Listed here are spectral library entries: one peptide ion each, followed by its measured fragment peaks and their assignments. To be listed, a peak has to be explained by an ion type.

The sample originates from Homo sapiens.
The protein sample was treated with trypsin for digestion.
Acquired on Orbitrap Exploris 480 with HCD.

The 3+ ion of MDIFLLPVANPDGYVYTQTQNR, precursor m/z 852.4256
136.076;50.7 imm. Y
169.134;38.3 PV-CO internal
197.128;29.4 PV internal
233.164;17.6 IF-CO internal
247.074;34.6 b2
261.160;24.2 IF internal
268.166;27.3 PVA internal
360.158;32.5 b3
374.246;26.5 IFL internal
376.184;17.1 DIF internal
382.208;40.1 PVAN internal
417.218;17.7 y3
433.170;11.5 PDGY internal
479.235;9.8 a4
489.270;18.5 DIFL internal
507.225;28.5 b4
518.271;15.2 y4
594.284;10.8 PVANPD internal
620.307;26.4 b5
646.324;32.7 y5
733.401;15.7 b6
747.375;46.5 y6
910.438;100.0 y7
1009.520;45.4 y8
1172.562;16.1 y9
1229.589;19.2 y10
1441.672;38.4 y12
1442.664;55.7 y12 iso1
How sure: almost certain, 99%

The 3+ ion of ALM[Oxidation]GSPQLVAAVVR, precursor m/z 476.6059
143.118;8.7 VA-CO internal
157.134;13.5 a2
171.113;5.2 VA internal
175.119;20.8 y1
185.128;9.3 b2
205.064;8.5 M[Oxidation]G internal
226.118;13.6 PQ internal
242.150;10.5 QL internal
257.161;7.5 y2-NH3
274.188;6.0 y2
292.095;4.7 M[Oxidation]GS internal
332.163;4.6 b3
339.204;5.0 PQL internal
341.218;3.9 QLV internal
373.256;10.1 y3
444.292;35.3 y4
458.208;10.7 b5-H2O
515.329;100.0 y5
614.399;44.7 y6
637.327;4.4 b7-CH4SO
683.320;4.0 b7-H2O
701.329;24.9 b7
727.484;24.9 y7
750.413;4.5 b8-CH4SO
814.406;12.0 b8
952.591;3.8 y9
How sure: almost certain, 99%

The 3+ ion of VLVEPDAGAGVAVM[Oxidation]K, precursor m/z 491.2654
129.102;79.8 y1-H2O
130.087;21.4 y1-NH3
147.113;43.0 y1
185.164;100.0 a2
213.160;80.1 b2
228.135;21.9 AGV internal
230.152;16.9 y2-CH4SO
276.139;12.2 y2-H2O
284.125;15.8 PDA internal
294.146;45.1 y2
312.229;19.5 b3
341.143;12.1 PDAG internal
393.216;37.3 y3
400.256;46.2 y4-CH4SO
441.272;23.2 b4
464.251;73.2 y4
516.266;14.7 y11²⁺
556.347;47.4 y6-CH4SO
620.344;73.1 y6
621.320;29.0 y13-H2O²⁺
653.350;28.4 b6
691.383;17.3 y7
748.410;13.4 y8
781.410;25.1 b8
819.440;13.0 y9
How sure: almost certain, 99%